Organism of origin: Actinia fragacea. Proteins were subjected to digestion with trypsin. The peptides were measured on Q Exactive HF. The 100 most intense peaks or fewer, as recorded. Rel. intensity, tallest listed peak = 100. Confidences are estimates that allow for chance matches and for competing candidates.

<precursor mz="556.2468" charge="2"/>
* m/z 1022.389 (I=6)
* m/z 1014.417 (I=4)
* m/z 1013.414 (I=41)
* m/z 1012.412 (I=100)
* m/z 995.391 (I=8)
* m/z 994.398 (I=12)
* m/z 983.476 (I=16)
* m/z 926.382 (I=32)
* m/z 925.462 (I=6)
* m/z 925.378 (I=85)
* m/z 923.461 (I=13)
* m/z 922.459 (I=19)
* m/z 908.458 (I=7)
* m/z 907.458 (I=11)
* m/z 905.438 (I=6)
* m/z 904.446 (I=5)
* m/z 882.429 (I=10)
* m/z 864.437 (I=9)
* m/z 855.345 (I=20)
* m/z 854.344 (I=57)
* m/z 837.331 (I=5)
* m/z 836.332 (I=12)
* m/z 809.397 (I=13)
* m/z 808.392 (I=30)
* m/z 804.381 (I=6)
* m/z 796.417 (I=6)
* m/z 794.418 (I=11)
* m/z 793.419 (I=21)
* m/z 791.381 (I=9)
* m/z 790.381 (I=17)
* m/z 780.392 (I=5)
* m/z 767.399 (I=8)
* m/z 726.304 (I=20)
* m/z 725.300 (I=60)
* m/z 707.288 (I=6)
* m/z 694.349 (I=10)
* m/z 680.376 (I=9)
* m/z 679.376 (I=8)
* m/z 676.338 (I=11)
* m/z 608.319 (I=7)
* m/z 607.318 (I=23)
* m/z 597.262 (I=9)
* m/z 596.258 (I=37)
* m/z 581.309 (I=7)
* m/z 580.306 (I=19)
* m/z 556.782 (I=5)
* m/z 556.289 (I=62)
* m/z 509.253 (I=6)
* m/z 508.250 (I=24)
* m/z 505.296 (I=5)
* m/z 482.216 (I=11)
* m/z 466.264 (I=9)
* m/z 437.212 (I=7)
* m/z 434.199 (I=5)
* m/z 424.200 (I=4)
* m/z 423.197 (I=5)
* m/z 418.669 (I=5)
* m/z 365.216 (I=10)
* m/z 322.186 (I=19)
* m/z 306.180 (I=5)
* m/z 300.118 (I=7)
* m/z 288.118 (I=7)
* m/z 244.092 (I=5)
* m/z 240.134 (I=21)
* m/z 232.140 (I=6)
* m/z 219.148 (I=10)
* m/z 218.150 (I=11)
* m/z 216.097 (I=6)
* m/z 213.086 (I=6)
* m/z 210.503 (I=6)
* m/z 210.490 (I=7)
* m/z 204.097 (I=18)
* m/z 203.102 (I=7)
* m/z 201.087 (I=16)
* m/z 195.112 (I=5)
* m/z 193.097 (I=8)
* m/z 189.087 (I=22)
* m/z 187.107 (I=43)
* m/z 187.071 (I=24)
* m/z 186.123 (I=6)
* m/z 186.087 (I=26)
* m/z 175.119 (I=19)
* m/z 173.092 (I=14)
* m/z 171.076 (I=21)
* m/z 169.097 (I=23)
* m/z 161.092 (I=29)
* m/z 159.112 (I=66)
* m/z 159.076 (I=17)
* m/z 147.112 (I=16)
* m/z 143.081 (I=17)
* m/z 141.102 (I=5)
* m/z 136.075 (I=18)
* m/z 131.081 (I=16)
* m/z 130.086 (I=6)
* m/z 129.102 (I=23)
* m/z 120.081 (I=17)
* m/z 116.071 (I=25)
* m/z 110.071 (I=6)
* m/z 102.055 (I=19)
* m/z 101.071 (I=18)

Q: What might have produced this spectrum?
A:
1) VSAEENC(+57.02)FR [99%]

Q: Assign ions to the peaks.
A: 102.055 -> Imm-E, 120.081 -> Imm-F, 131.081 -> SA-CO internal, 159.076 -> SA internal, 159.112 -> a2, 169.097 -> b2-H2O, 173.092 -> AE-CO internal, 175.119 -> y1, 187.107 -> b2, 201.087 -> AE internal, 216.097 -> EN-CO internal, 240.134 -> b3-H2O, 244.092 -> EN internal, 288.118 -> SAE internal, 322.186 -> y2, 418.669 -> y6-H2O(2+), 482.216 -> y3, 596.258 -> y4, 597.262 -> y4 M+1, 707.288 -> y5-H2O, 725.300 -> y5, 726.304 -> y5 M+1, 836.332 -> y6-H2O, 837.331 -> y6-H2O M+1, 854.344 -> y6, 855.345 -> y6 M+1, 925.378 -> y7, 926.382 -> y7 M+1, 994.398 -> y8-H2O, 1012.412 -> y8, 1013.414 -> y8 M+1, 1014.417 -> y8 M+2

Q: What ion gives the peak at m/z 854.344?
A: Identity of m/z 854.344: y6 - the last 6 residues (EENCFR), charge 1+.

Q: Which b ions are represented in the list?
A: b2.